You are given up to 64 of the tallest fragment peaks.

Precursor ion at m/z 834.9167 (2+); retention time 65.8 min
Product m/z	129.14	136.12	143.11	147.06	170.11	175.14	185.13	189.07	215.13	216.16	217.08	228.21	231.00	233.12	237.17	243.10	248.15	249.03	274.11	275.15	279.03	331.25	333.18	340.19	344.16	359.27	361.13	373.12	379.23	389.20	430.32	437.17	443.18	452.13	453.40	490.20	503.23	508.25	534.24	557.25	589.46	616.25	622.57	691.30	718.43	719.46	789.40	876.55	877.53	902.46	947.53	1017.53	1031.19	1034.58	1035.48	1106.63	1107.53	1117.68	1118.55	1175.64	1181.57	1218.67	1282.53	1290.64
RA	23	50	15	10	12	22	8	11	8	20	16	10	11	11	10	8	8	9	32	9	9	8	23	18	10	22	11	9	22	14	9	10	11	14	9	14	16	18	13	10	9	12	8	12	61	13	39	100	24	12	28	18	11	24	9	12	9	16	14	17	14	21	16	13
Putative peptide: SEGITM(+15.99)SAPYLSQLR
Assignment confidence: near certain
Error: -0.0 ppm
Share of listed intensity explained: 37%
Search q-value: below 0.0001
Observed mass: 1667.819 Da
Assignments: 175.14: y1+, 503.23: y4+, 616.25: y5+, 876.55: y7+, 947.53: y8+, 1034.58: y9+, 1181.57: y10+, 1282.53: y11+, 217.08: b2+, 274.11: b3+, 1017.53: y9-NH3+, 189.07: a2+, 359.27: a4+, 136.12: immonium Y, 877.53: y7+ 13C

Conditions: Species sampled: Mycolicibacterium smegmatis. Conditions of this sample: material: whole cells; medium: Middlebrook 7H9; time: mid-exponential phase (OD600 0.8); genotype: nagA deletion mutant. enzyme=trypsin. Mass spectrometer used: Orbitrap Fusion. Low-resolution MS/MS; allow 0.5 m/z on fragment masses.